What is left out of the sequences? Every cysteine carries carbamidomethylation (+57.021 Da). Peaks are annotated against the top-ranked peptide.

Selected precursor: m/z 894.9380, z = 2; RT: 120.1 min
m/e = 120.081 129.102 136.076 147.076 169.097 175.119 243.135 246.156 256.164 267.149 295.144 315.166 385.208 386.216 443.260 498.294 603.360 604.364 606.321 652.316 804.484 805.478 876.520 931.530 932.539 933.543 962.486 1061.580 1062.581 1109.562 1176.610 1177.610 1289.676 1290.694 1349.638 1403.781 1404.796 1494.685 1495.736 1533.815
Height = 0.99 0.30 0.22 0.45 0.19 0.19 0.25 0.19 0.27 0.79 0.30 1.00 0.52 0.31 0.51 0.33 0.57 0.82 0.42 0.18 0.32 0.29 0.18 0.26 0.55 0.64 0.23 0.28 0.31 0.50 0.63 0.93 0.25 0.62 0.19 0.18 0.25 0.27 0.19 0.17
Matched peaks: 147.076 [y1], 315.166 [y3], 443.260 [y4], 606.321 [y5], 962.486 [y8], 1109.562 [y9], 295.144 [b2], 267.149 [a2], 120.081 [immonium F], 136.076 [immonium Y]
Match: FFGDGGVFDQIYKPAQ, probability 90%
Mods: none
Precursor error: +5.3 ppm
Order taken from the database: G3-V7, D9-I11, P14-A15

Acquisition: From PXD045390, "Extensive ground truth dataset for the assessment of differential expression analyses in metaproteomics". Proteolytic enzyme: trypsin. Data were collected with HCD fragmentation on Orbitrap Exploris 480.